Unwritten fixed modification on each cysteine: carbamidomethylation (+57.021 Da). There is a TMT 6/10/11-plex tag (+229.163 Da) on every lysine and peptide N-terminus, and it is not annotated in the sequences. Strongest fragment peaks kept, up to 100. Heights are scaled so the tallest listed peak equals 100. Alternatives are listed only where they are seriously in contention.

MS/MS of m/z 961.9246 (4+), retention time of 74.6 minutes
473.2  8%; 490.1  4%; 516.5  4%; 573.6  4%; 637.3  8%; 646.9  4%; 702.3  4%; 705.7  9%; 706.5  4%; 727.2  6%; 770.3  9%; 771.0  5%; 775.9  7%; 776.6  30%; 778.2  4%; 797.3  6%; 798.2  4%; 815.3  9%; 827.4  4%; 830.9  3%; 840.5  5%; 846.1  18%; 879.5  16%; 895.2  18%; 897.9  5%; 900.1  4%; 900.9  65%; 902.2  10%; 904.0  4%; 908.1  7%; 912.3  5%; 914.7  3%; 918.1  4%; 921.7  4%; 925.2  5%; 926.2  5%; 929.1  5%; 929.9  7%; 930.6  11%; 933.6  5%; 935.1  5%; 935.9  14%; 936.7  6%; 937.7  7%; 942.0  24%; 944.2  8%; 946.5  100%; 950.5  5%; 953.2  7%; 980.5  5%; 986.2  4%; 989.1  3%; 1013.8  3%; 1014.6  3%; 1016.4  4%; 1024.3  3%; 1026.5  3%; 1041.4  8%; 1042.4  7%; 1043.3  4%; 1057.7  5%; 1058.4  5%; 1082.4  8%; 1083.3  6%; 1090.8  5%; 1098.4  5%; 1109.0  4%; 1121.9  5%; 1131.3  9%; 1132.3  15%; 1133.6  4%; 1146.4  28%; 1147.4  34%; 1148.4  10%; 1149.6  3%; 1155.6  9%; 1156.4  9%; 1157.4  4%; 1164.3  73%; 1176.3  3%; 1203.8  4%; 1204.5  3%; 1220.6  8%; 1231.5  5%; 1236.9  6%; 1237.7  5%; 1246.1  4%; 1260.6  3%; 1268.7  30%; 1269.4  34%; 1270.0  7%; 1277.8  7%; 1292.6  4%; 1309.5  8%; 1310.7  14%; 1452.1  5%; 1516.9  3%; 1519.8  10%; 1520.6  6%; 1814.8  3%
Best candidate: EMM[Oxidation]CFSDYPIPDHYPNYM[Oxidation]HNSQVLEYFR
Confidence: about even
Not ruled out: EM[Oxidation]MCFSDYPIPDHYPNYM[Oxidation]HNSQVLEYFR - less likely
Source protein: Flavin-containing monooxygenase 5 (Fmo5, P97872)
Position in protein: 66-93
Protein's organism: Mus musculus
Assigned peaks for the first candidate: 1041.4: y8; 1155.6: y9; 1292.6: y10; 989.1: y15++; 1057.7: y16++; 705.7: y16+++; 1268.7: y20++; 846.1: y20+++; 900.9: y21+++; 637.3: b3; 797.3: b4; 944.2: b5; 1146.4: b7; 1309.5: b8; 1519.8: b10; 1203.8: b17++; 770.3: y18-H2O+++; 798.2: b4 isotope

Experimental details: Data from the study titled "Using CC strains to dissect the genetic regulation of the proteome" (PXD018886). The sample was obtained from Mus musculus. Enzymatic digestion was performed using trypsin. The peptide ions were fragmented by CID; the mass spectrometer was Orbitrap Fusion Lumos. Low-resolution MS/MS; allow 0.5 m/z on fragment masses.